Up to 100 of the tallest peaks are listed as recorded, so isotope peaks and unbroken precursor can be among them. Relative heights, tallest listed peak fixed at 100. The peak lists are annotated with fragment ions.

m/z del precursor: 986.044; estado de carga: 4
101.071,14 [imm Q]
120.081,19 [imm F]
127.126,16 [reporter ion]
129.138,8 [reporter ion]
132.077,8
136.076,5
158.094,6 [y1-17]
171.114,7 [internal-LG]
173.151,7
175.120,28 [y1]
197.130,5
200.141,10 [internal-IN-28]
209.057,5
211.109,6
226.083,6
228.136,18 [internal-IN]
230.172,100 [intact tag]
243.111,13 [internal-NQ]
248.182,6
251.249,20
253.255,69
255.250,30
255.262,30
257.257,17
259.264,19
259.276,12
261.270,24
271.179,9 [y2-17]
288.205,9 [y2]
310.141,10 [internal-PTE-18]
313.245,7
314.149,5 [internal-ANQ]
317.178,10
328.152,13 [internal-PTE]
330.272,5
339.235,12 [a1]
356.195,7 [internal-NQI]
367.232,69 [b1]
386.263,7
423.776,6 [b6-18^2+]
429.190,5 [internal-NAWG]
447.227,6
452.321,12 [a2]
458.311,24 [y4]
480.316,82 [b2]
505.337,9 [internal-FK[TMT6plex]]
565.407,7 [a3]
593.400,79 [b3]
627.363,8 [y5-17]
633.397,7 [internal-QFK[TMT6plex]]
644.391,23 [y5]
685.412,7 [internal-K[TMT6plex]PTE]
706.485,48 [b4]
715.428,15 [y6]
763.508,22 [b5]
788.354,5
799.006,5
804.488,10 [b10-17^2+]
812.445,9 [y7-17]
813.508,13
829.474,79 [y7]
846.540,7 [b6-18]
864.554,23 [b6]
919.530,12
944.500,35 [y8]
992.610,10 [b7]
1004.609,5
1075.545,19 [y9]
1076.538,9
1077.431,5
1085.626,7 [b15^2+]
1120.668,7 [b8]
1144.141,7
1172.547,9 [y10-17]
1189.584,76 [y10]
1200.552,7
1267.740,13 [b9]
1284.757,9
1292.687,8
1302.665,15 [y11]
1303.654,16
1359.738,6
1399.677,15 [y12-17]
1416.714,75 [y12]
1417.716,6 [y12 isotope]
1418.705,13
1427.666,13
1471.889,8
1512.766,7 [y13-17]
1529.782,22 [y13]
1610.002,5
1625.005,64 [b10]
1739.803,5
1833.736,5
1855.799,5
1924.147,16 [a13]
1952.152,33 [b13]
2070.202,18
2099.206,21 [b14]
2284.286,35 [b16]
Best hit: [TMT6plex]-HIILGTQQFK[TMT6plex]PTEFANQINLNMDNAWGILR
Certainty: almost certain
Also possible: none close
Modifications: a TMT 6/10/11-plex tag on the N-terminus and a TMT 6/10/11-plex tag on K10
Theoretical neutral mass: 3940.1187 Da
Explained intensity: 74%
Backbone bonds with an ion: 26 of 29
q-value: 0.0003
Protein's organism: Mytilus galloprovincialis
Measured neutral mass: 3940.147 Da

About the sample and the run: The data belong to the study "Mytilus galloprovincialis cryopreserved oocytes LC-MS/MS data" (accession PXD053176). The sample under study is from Mytilus galloprovincialis. Digestion was done with trypsin. Tandem mass spectra were obtained on LTQ Orbitrap Elite.